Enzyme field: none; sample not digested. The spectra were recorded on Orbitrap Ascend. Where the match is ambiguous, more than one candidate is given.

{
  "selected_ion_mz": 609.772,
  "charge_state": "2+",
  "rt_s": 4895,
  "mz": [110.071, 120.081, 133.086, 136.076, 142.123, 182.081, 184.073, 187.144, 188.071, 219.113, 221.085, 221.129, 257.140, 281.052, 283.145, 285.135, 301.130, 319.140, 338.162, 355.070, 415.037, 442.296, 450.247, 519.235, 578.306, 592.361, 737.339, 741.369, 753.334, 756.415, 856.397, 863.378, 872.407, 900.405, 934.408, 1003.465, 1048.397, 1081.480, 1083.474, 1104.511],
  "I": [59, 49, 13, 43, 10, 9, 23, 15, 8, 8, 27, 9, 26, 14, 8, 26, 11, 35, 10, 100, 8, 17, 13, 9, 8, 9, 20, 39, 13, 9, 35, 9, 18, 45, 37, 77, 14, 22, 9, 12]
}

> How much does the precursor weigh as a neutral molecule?
1217.529 Da; that is (m/z − 1.00728) times 2.

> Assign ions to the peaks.
182.081 (y1); 319.140 (y2); 863.378 (y6); 934.408 (y7); 1081.480 (y8); 285.135 (b2); 737.339 (b6); 900.405 (b7); 519.235 (b8++); 301.130 (y2-H2O); 338.162 (b3-H2O); 257.140 (a2); 872.407 (a7); 219.113 (int. FA); 110.071 (imm H); 120.081 (imm F); 136.076 (imm Y)

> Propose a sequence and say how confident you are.
HFAFYAYHY
Estimated probability: 0.99
Probably mixed in: LTFDYQFQR/2 at m/z 609.30, with 450.247 (y3); 578.306 (y4); 741.369 (y5); 856.397 (y6); 1003.465 (y7); 1104.511 (y8)